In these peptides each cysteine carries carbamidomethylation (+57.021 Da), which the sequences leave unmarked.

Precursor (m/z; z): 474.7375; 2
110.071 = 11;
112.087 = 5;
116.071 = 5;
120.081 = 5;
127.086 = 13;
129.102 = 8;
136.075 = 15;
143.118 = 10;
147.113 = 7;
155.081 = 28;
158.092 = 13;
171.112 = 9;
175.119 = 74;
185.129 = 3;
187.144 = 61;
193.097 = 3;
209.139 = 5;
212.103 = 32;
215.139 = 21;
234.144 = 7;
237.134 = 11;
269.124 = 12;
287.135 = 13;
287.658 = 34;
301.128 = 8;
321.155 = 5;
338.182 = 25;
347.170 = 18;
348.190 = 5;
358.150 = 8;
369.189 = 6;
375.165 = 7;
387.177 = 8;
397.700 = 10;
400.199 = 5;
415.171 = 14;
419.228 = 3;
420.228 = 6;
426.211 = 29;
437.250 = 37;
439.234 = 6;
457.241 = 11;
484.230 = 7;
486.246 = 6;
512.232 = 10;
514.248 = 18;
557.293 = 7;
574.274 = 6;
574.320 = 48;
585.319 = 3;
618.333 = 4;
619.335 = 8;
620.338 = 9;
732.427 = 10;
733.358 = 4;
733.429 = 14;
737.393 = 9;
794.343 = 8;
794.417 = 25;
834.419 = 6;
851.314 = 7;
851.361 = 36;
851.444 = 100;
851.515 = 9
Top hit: PGGYHVYR
P(correct): 0.99
Molecular formula: C44H61N13O11 | Theoretical neutral mass: 947.4613 Da | Mass error: -1.0 ppm | Cleavages seen: 7 of 7 | From protein: Pancreatic secretory granule membrane major glycoprotein GP2 (GP2, P55259) | Order not fixed by the main ion series: none
Fragment ions:
175.119  y(1)
338.182  y(2)
437.250  y(3)
287.658  y(4)²⁺
369.189  y(5)²⁺
397.700  y(6)²⁺
426.211  y(7)²⁺
155.081  b(2)
212.103  b(3)
375.165  b(4)
158.092  y(1)-NH3
321.155  y(2)-NH3
420.228  y(3)-NH3
127.086  a(2)
347.170  a(4)
209.139  internal HV-CO
237.134  internal HV
301.128  internal YH
358.150  internal GYH
400.199  internal YHV
415.171  internal GGYH
110.071  immonium H
112.087  immonium R-NH3
136.075  immonium Y

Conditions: The material is from Homo sapiens. Fragmentation method: HCD.